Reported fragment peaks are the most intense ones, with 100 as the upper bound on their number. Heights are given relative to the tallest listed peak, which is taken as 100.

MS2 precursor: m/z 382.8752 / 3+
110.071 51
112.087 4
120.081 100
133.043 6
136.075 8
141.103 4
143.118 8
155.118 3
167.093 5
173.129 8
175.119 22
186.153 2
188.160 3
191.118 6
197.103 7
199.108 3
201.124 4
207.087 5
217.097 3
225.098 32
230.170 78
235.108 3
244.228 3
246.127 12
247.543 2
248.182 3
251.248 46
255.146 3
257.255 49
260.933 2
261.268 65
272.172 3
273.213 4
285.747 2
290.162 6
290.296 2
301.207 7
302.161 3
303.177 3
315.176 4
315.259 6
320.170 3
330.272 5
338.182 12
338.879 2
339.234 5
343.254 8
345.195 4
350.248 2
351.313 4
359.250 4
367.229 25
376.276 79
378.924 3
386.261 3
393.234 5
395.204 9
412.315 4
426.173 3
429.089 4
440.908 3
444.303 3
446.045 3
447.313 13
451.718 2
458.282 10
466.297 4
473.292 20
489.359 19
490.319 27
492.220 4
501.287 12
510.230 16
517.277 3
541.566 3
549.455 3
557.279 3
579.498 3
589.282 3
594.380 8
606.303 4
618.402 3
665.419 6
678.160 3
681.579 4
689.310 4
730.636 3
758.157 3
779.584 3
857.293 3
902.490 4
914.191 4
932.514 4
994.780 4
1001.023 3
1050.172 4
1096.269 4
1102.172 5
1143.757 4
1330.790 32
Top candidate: HSIGDFNK[TMT6plex] (99%)
Modified residues: a TMT 6/10/11-plex tag on K8
Chemical formula: C48[13C]4H80N13[15N]O15
Calculated monoisotopic mass: 1145.6032 Da
Intensity explained: 43%
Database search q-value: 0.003
Neutral mass: 1145.604 Da
Order not shown by the fragments: H1-S2
Ions assigned:
110.071 → imm H
120.081 → imm F
197.103 → a2
207.087 → b2-H2O
225.098 → b2
230.170 → whole tag
320.170 → b3-H2O
338.182 → b3
359.250 → y1-NH3
376.276 → y1
395.204 → b4
473.292 → y2-NH3
490.319 → y2
492.220 → b5-H2O
510.230 → b5

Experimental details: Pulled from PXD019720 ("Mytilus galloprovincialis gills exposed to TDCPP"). The sample derives from Mytilus galloprovincialis. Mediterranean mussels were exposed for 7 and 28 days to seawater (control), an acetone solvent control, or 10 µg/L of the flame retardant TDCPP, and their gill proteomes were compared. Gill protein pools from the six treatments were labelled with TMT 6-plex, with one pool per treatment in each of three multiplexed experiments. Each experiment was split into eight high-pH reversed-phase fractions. Experimental condition: run type: fraction series; material: gills; mixed conditions: control, solvent control (acetone) and TDCPP 10 µg/L at 7 and 28 days; extract: high pH reversed-phase peptide fraction; fraction: fraction 4. Protease: trypsin. Data were collected on LTQ Orbitrap Elite.